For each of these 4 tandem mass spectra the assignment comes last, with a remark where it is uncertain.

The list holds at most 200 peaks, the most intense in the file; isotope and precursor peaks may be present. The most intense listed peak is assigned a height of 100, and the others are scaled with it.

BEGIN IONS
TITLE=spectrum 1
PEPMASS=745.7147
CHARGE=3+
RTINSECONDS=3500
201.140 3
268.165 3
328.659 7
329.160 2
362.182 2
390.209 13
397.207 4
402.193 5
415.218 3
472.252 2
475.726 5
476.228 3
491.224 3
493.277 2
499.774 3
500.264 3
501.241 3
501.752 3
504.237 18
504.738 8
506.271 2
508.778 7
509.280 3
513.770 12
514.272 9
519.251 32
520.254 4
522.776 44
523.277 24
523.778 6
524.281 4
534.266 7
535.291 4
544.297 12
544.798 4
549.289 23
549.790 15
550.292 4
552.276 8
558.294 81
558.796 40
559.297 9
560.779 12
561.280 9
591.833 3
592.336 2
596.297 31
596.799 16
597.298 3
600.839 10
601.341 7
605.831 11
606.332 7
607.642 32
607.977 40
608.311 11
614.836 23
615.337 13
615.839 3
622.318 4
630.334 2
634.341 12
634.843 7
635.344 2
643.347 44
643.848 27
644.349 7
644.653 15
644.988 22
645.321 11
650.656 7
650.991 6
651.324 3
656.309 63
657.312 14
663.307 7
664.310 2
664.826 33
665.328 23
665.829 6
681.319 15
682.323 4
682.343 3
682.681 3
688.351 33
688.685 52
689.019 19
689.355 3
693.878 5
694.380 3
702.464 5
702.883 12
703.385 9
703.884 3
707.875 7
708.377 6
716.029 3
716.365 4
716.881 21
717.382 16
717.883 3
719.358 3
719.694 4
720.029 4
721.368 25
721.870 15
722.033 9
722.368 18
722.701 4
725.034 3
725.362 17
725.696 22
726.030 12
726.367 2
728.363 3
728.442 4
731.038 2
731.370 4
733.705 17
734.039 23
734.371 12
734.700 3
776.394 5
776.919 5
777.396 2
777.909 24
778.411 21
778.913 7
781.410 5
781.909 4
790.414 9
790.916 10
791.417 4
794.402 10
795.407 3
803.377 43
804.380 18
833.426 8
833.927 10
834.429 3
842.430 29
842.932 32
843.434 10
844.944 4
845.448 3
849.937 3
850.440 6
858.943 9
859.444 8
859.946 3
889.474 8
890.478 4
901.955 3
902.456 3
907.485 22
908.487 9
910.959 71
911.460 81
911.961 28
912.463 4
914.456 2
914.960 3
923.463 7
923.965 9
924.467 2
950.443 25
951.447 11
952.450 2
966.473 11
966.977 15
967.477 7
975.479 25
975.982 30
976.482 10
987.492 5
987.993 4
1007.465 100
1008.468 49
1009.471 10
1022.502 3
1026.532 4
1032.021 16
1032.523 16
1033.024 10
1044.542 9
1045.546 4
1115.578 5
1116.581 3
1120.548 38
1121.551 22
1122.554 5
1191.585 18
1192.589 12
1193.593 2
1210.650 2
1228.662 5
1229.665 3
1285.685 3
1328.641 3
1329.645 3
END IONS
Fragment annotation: y3 +QSR (390.21); y4 +E (519.25); y5 +H (656.31); y5++ (328.66); y6 +F (803.38); y6++ (402.19); y7 +F (950.44); y7++ (475.73); y8 +G (1007.47); y8++ (504.24); y9 +L (1120.55); y9++ (560.78); y10 +A (1191.59); y10++ (596.30); y11 +H (1328.64); y11++ (664.83); y12++ +L (721.37); y13++ +I (777.91); y14++ +E (842.43); y15++ +H (910.96); y16++ +E (975.48); y16+++ (650.66); y17++ +I (1032.02); y17+++ (688.35); y18+++ +T (722.03); b4 (415.22); b5 +H (552.28); b6 +E (681.32); b7 +I (794.40); b8 +L (907.49); b9 +H (1044.54); b9++ (522.78); b10 +A (1115.58); b10++ (558.29); b11 +L (1228.66); b11++ (614.84); b12 +G (1285.69); b12++ (643.35); b13++ +F (716.88); b14++ +F (790.41); b15++ +H (858.94); b16++ +E (923.46); b17++ +Q (987.49); y4-H2O (501.24); y14-H2O++ (833.43); y15-H2O++ (901.96); y16-H2O++ (966.47); b3-H2O (268.17); b4-H2O (397.21); b5-H2O (534.27); b6-H2O (663.31); b7-H2O (776.39); b8-H2O (889.47); b9-H2O (1026.53); b9-H2O++ (513.77); b10-H2O++ (549.29); b11-H2O (1210.65); b11-H2O++ (605.83); b12-H2O++ (634.34); b13-H2O++ (707.88); b14-H2O++ (781.41); b15-H2O++ (849.94); b16-H2O++ (914.46); b18-NH3++ (1022.50); a5 (524.28); HEIL internal (493.28); y5++ isotope (329.16); y7++ isotope (476.23); y8++ isotope (504.74); b9-H2O++ isotope (514.27); y4 isotope (520.25); b9++ isotope (523.28); b9++ 2nd isotope (523.78); b10-H2O++ isotope (549.79); b10-H2O++ 2nd isotope (550.29); b10++ isotope (558.80); b10++ 2nd isotope (559.30); y9++ isotope (561.28); y10++ isotope (596.80); y10++ 2nd isotope (597.30); b11-H2O++ isotope (606.33); b11++ isotope (615.34); b11++ 2nd isotope (615.84); b12-H2O++ isotope (634.84); b12-H2O++ 2nd isotope (635.34); b12++ isotope (643.85); b12++ 2nd isotope (644.35); y16+++ isotope (650.99); y16+++ 2nd isotope (651.32); y5 isotope (657.31); b6-H2O isotope (664.31); y11++ isotope (665.33); y11++ 2nd isotope (665.83); b6 isotope (682.32); y17+++ isotope (688.69); y17+++ 2nd isotope (689.02); y17+++ 3rd isotope (689.36); b13-H2O++ isotope (708.38); b13++ isotope (717.38); b13++ 2nd isotope (717.88); y12++ isotope (721.87); y18+++ isotope (722.37); y18+++ 2nd isotope (722.70); b7-H2O isotope (777.40); y13++ isotope (778.41); y13++ 2nd isotope (778.91); b14-H2O++ isotope (781.91); b14++ isotope (790.92); b14++ 2nd isotope (791.42); b7 isotope (795.41); y6 isotope (804.38); y14-H2O++ isotope (833.93); y14-H2O++ 2nd isotope (834.43); y14++ isotope (842.93); y14++ 2nd isotope (843.43); b15-H2O++ isotope (850.44); b15++ isotope (859.44); b15++ 2nd isotope (859.95); b8-H2O isotope (890.48); y15-H2O++ isotope (902.46); b8 isotope (908.49); y15++ isotope (911.46); y15++ 2nd isotope (911.96); y15++ 3rd isotope (912.46); b16-H2O++ isotope (914.96); b16++ isotope (923.97); b16++ 2nd isotope (924.47); y7 isotope (951.45); y7 2nd isotope (952.45); y16-H2O++ isotope (966.98); y16-H2O++ 2nd isotope (967.48); y16++ isotope (975.98); y16++ 2nd isotope (976.48); b17++ isotope (987.99); y8 isotope (1008.47); y8 2nd isotope (1009.47); y17++ isotope (1032.52); y17++ 2nd isotope (1033.02); b9 isotope (1045.55); b10 isotope (1116.58); y9 isotope (1121.55); y9 2nd isotope (1122.55); y10 isotope (1192.59); y10 2nd isotope (1193.59); b11 isotope (1229.67); y11 isotope (1329.65)
Interpretation: ATIEHEILHALGFFHEQSR
Estimated confidence: 0.99
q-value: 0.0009 | Protein match: Meprin A subunit alpha (Mep1a, P28825) | Species: Mus musculus

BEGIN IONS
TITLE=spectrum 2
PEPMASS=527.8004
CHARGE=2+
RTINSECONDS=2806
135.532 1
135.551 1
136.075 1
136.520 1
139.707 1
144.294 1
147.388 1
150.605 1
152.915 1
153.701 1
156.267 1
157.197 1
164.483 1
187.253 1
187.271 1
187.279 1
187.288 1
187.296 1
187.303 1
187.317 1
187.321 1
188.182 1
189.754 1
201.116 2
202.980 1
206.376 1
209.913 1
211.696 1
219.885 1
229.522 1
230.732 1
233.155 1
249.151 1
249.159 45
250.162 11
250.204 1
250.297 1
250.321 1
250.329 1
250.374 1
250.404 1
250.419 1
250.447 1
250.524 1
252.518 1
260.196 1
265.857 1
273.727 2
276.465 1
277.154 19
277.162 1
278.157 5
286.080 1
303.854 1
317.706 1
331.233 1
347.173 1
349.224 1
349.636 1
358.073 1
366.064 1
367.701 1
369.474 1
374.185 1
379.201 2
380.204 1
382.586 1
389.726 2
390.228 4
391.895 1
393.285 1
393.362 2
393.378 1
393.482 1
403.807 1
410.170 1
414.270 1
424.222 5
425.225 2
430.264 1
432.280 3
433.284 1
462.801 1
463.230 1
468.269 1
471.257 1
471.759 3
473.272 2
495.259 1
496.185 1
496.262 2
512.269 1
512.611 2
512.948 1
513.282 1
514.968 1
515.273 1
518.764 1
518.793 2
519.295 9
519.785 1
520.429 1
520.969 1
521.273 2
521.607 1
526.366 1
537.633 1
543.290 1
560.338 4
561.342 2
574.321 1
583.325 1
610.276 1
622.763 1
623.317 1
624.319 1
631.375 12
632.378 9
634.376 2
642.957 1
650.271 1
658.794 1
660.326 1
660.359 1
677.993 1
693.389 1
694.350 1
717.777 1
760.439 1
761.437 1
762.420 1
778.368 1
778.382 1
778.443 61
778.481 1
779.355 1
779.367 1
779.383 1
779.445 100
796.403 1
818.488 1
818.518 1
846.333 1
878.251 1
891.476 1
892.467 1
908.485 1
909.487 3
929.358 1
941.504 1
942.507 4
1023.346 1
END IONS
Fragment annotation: y2 +LK (260.20); y3 +A (331.23); y4 +T (432.28); y5 +Q (560.34); y6 +A (631.38); y7 +F (778.44); y7++ (389.73); y8 +Y (941.50); y8++ (471.26); b2 +IY (277.15); b3 +F (424.22); b4 +A (495.26); b5 +Q (623.32); b8 +TAL (908.49); y4-H2O (414.27); y7-H2O (760.44); b7-NH3 (778.37); a2 (249.16); precursor-H2O++ (518.79); FAQ internal (347.17); imm. Y (136.08); a2 isotope (250.16); b2 isotope (278.16); b3 isotope (425.23); y4 isotope (433.28); y5 isotope (561.34); y6 isotope (632.38)
Interpretation: IYFAQTALK
Estimated confidence: 0.99
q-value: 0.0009 | Protein match: Pro-epidermal growth factor (Egf, P01132) | Species: Mus musculus

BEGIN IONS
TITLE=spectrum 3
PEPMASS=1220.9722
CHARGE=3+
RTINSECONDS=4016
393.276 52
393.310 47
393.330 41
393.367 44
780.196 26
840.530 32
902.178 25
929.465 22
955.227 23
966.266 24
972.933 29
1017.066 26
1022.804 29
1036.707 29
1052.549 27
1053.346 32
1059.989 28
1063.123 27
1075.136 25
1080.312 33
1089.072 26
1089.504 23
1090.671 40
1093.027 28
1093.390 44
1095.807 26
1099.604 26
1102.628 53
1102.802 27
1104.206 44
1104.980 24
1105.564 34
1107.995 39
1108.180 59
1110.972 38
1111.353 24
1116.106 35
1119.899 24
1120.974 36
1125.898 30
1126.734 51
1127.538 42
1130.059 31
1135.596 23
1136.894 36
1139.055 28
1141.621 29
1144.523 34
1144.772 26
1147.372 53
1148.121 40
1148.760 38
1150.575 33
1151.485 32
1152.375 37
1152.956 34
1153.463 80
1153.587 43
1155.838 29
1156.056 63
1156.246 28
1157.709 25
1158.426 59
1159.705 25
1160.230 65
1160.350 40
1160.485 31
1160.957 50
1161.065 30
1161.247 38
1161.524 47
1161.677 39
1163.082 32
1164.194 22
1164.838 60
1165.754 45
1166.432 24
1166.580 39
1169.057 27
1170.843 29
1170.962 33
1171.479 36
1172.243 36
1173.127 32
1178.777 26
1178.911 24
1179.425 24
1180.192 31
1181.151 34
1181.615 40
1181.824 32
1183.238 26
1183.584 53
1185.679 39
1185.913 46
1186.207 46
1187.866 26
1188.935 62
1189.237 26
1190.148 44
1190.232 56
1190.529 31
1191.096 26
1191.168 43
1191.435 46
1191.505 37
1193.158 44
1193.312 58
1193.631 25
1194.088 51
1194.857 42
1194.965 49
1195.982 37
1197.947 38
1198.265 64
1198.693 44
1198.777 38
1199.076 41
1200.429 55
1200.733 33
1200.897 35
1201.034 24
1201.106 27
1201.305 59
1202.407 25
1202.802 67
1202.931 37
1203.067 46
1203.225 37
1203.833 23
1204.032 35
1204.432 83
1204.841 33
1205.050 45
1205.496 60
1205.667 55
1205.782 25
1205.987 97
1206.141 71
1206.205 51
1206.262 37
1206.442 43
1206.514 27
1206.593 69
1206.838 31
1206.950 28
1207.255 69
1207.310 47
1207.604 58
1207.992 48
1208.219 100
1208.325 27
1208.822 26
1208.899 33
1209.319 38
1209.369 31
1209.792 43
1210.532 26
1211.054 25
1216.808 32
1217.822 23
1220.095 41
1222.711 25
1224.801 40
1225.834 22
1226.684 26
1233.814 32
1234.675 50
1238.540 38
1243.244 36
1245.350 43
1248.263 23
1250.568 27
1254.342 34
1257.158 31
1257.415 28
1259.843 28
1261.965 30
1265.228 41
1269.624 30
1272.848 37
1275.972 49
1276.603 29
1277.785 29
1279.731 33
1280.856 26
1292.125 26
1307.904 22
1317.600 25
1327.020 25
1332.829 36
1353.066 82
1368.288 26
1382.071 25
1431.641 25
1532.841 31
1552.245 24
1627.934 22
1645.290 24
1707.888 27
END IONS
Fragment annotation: no assignments
Interpretation: no confident match

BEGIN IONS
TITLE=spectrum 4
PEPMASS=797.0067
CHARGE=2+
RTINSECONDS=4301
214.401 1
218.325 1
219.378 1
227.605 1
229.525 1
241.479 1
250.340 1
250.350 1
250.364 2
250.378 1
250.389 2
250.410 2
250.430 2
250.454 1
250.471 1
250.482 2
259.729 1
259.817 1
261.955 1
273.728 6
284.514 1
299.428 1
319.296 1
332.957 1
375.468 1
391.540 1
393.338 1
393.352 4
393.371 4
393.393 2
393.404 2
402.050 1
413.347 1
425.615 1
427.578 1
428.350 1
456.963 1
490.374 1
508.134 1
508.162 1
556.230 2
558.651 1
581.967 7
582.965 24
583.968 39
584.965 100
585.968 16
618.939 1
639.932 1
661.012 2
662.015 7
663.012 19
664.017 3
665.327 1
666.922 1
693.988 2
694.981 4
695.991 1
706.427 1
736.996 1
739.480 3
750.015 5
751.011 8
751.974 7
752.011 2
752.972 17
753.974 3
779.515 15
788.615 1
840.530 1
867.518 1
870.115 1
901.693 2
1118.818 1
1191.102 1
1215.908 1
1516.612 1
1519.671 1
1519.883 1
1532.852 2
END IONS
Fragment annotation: no assignments
Interpretation: unassigned

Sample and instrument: Sample species: Mus musculus. The sample was digested using trypsin. Run on LTQ Orbitrap, fragmented with CID.